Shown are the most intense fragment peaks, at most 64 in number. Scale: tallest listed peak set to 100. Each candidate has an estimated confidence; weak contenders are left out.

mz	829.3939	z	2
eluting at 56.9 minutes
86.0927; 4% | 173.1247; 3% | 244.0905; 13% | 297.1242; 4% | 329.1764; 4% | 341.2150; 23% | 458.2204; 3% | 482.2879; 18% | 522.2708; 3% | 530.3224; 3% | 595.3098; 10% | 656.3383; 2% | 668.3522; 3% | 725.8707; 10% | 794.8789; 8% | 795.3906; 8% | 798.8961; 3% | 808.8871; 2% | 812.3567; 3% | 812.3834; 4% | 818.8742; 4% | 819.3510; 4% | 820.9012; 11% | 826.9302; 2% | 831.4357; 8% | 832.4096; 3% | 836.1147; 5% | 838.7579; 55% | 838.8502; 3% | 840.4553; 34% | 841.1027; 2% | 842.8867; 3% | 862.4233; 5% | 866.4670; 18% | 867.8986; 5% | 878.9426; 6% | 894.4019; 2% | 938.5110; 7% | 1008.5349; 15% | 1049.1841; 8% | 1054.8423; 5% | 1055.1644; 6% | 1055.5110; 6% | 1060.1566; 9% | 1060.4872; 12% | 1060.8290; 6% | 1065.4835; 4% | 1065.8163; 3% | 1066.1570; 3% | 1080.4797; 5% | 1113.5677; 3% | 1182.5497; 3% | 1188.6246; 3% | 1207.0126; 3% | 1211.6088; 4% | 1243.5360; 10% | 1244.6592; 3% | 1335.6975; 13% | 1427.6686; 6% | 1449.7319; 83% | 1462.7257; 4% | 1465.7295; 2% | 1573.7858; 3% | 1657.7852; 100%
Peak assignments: 522.2708 is y4; 1211.6088 is y11; 1427.6686 is y13
Best hit: VMSEDSSSSIIEFAR (prob. 0.60)
Precursor neutral mass: 1656.773 Da

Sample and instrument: The sample originates from Cuniculiplasma divulgatum. The sample: strain: S5 (JCM 30642T); material: cells; medium: modified DSMZ medium 88. Proteolysis: trypsin.